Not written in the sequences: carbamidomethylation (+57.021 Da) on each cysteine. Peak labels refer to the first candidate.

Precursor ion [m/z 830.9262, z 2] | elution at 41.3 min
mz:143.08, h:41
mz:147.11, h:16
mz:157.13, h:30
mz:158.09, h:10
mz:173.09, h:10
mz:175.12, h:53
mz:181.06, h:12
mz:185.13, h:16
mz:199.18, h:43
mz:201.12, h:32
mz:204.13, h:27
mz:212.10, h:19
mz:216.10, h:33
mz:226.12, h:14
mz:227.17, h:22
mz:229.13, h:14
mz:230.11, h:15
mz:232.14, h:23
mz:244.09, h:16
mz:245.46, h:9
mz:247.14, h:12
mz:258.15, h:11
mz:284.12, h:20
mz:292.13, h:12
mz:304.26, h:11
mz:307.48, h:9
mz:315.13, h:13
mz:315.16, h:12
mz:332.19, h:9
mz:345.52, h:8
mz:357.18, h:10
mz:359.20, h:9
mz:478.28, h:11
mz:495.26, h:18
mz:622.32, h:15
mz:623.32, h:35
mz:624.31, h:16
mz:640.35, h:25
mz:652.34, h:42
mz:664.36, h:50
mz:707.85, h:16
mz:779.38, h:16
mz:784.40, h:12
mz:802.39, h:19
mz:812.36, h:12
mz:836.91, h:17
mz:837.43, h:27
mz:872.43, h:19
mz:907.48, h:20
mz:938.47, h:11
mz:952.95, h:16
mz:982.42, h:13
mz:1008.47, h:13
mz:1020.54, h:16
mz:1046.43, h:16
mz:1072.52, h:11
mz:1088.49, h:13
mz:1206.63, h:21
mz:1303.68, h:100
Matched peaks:
143.08 → b2
158.09 → y1-NH3
175.12 → y1
212.10 → b3-H2O
230.11 → b3
232.14 → y2
284.12 → PGE internal
478.28 → y4
652.34 → y11^2
664.36 → y5
707.85 → y12-NH3^2
779.38 → y6
907.48 → y7
1206.63 → y10
1303.68 → y11
Leading candidate: AASQPGELKDWFVGR
P(correct): 0.99
Elemental formula: C75H113N21O22
Precursor mass error: +0.6 ppm
Share of listed intensity explained: 39%
Bonds covered: 10 of 14
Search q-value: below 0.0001
Source protein: Carboxypeptidase E (CPE, P16870)
Residues: 165-179
Protein's organism: Homo sapiens
Precursor neutral mass: 1659.838 Da

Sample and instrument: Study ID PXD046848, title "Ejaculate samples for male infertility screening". The sample comes from Homo sapiens. The study compares the proteome of whole ejaculate with the proteomes of seminal plasma and spermatozoa separated from the same ejaculate. The aim is to judge whether ejaculate can serve as a simple specimen for protein markers of male fertility. Semen came from three healthy normozoospermic fertile donors; each fraction was measured by label-free shotgun proteomics with technical replicate injections. Conditions of this sample: material: spermatozoa; clinical group: healthy normozoospermic fertile. Proteins were digested with trypsin. Instrument for these spectra: Q Exactive HF.